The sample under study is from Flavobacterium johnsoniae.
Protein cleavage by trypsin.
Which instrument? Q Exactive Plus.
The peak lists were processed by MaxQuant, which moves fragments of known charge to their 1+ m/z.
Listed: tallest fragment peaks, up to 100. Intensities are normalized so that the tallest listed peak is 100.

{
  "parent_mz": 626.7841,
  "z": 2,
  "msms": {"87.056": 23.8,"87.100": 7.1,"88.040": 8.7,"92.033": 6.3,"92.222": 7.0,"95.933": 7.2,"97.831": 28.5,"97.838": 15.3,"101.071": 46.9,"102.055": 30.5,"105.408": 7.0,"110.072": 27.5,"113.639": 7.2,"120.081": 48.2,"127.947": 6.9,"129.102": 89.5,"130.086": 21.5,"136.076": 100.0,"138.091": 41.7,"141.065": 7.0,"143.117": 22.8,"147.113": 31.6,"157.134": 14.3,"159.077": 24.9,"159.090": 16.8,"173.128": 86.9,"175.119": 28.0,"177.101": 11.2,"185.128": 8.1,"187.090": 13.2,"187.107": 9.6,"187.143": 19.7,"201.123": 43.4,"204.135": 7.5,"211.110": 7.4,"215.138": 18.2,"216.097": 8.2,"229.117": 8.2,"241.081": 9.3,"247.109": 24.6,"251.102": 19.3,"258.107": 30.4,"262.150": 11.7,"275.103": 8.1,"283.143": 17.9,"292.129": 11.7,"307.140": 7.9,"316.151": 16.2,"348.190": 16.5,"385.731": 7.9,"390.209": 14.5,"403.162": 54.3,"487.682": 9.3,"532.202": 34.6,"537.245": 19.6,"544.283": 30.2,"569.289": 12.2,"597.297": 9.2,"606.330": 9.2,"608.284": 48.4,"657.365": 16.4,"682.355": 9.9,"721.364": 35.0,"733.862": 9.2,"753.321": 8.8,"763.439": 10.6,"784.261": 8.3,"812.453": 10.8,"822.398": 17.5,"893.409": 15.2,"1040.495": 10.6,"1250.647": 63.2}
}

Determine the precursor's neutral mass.
A neutral mass of 1251.554 Da follows from (m/z − 1.00728) × 2.

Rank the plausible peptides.
(-17.03)-QYQELAM(+15.99)QSR (firm, 99%)

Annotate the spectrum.
175.119 = y1 | 262.150 = y2 | 390.209 = y3 | 537.245 = y4 | 608.284 = y5 | 721.364 = y6 | 275.103 = b2 | 403.162 = b3 | 532.202 = b4 | 544.283 = y5-CH4SO | 657.365 = y6-CH4SO | 247.109 = a2 | 101.071 = Imm-Q | 102.055 = Imm-E | 136.076 = Imm-Y

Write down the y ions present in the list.
y1, y2, y3, y4, y5 and y6.

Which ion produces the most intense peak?
m/z 136.076 represents Imm-Y, namely the immonium ion of tyrosine.

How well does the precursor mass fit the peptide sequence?
Theoretical m/z 626.7850; mass error -1.4 ppm.